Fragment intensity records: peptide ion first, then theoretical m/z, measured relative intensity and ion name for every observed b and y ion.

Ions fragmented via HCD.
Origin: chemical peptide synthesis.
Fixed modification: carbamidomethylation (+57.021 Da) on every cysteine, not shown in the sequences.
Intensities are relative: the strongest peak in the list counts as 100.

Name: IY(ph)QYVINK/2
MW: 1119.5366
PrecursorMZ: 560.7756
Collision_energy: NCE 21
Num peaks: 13
147.113 39 y1
261.156 64 y2
357.121 100 b2
374.240 66 y3
473.308 38 y4
485.180 54 b3
636.372 58 y5
648.243 36 b4
747.311 67 b5
764.430 97 y6
860.395 36 b6
974.438 17 b7
1007.460 67 y7

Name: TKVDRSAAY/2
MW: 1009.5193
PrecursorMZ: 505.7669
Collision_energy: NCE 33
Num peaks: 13
182.081 11 y1
230.150 12 b2
253.118 4 y2
329.218 4 b3
379.711 3 b7 2+
415.230 9 b8 2+
455.243 12 y8 2+
567.289 7 y5
682.315 23 y6
758.416 6 b7
781.384 100 y7
829.453 10 b8
909.479 3 y8

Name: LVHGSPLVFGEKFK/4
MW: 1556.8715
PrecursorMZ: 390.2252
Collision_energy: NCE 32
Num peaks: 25
147.113 10 y1
175.613 3 b3 2+
213.160 8 b2
247.640 3 b5 2+
294.181 23 y2
296.166 27 b6 2+
304.674 6 y5 2+
350.219 15 b3
355.543 8 y9 3+
378.208 35 y6 2+
407.240 9 b4
422.276 20 y3
427.742 10 y7 2+
449.247 6 y12 3+
484.284 3 y8 2+
494.272 62 b5
532.811 4 y9 2+
551.319 10 y4
591.325 40 b6
608.340 100 y5
704.409 16 b7
755.409 89 y6
803.477 2 b8
854.477 18 y7
967.561 3 y8

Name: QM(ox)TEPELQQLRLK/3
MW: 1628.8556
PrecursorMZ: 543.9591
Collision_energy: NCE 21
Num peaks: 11
276.101 3 b2
393.253 1 y6 2+
449.795 6 y7 2+
529.382 2 y4
562.843 100 y9 2+
627.364 13 y10 2+
657.441 3 y5
677.888 39 y11 2+
732.287 3 b6
751.406 3 y12 2+
785.499 1 y6

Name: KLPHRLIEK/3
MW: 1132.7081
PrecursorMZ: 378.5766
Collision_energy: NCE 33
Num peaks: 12
147.113 40 y1
242.186 5 b2
276.155 16 y2
389.239 12 y3
398.245 49 y6 2+
446.772 100 y7 2+
476.298 9 b4
502.324 4 y4
503.314 12 y8 2+
658.425 23 y5
795.484 49 y6
892.536 7 y7

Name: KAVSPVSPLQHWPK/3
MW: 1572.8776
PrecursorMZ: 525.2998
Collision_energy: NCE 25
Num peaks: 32
147.113 7 y1
200.139 6 b2
242.150 10 b5 2+
244.166 24 y2
284.156 9 y4 2+
291.684 7 b6 2+
299.208 7 b3
335.200 16 b7 2+
383.727 7 b8 2+
386.240 12 b4
430.245 18 y3
453.253 100 y7 2+
483.293 22 b5
496.769 55 y8 2+
546.303 2 y9 2+
567.304 16 y4
572.827 14 b11 2+
582.361 43 b6
594.830 60 y10 2+
638.346 57 y11 2+
665.867 16 b12 2+
669.393 44 b7
687.880 45 y12 2+
695.362 23 y5
714.393 8 b13 2+
723.399 70 y13 2+
808.446 15 y6
879.530 5 b9
905.499 62 y7
992.531 33 y8
1007.588 7 b10
1188.652 2 y10

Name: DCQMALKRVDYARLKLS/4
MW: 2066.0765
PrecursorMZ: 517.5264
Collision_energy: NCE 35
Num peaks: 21
106.050 36 y1
219.134 11 y2
276.065 53 b2
404.123 11 b3
407.575 2 y10 3+
425.761 24 y7 2+
450.273 7 y11 3+
483.274 2 y8 2+
487.968 16 y12 3+
511.647 60 y13 3+
555.327 100 y14 3+
598.014 38 y15 3+
610.859 7 y10 2+
616.991 9 b15 3+
651.357 9 y16 3+
654.685 7 b16 3+
674.907 13 y11 2+
731.449 16 y12 2+
766.967 40 y13 2+
832.487 9 y14 2+
850.515 7 y7